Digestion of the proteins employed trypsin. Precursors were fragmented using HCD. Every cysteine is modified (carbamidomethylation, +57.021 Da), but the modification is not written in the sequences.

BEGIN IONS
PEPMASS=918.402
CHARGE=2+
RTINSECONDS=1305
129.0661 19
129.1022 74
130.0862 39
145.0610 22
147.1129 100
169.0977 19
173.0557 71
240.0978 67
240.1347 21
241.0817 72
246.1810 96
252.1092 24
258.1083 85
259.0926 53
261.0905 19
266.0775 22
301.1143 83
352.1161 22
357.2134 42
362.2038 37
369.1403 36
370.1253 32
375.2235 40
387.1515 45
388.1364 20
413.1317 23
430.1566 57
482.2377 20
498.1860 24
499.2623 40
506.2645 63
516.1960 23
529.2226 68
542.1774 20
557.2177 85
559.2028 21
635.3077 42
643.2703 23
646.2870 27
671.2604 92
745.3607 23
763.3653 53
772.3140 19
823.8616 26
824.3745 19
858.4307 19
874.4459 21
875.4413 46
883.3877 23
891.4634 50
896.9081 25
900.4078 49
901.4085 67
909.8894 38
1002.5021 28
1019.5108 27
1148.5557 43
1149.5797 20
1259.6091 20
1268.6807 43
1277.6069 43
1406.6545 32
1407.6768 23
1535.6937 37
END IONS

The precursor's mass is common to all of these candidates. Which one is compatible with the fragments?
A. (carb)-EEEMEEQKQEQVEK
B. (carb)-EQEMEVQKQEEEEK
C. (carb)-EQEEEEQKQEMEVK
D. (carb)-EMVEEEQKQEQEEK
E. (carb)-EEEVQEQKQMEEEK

Choice C, (carb)-EQEEEEQKQEMEVK. Per candidate, the matched b and y ions number 3 for A, 6 for B, 16 for C, 2 for D and 2 for E.

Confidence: very high, 99%
Peak identities: 147.1129 -> y1, 246.1810 -> y2, 375.2235 -> y3, 506.2645 -> y4, 635.3077 -> y5, 763.3653 -> y6, 891.4634 -> y7, 1019.5108 -> y8, 1148.5557 -> y9, 1277.6069 -> y10, 1406.6545 -> y11, 1535.6937 -> y12, 173.0557 -> b1, 301.1143 -> b2, 430.1566 -> b3, 559.2028 -> b4, 129.1022 -> y1-H2O, 130.0862 -> y1-NH3, 357.2134 -> y3-H2O, 745.3607 -> y6-H2O, 1002.5021 -> y8-NH3, 823.8616 -> y13-NH3 2+, 413.1317 -> b3-NH3, 542.1774 -> b4-NH3, 145.0610 -> a1, 909.8894 -> precursor-NH3 2+, 240.0978 -> int QE-H2O, 241.0817 -> int EE-H2O, 258.1083 -> int QE, 259.0926 -> int EE, 261.0905 -> int EM, 369.1403 -> int QEE-H2O, 370.1253 -> int EEE-H2O, 387.1515 -> int QEE, 388.1364 -> int EEE, 516.1960 -> int QEEE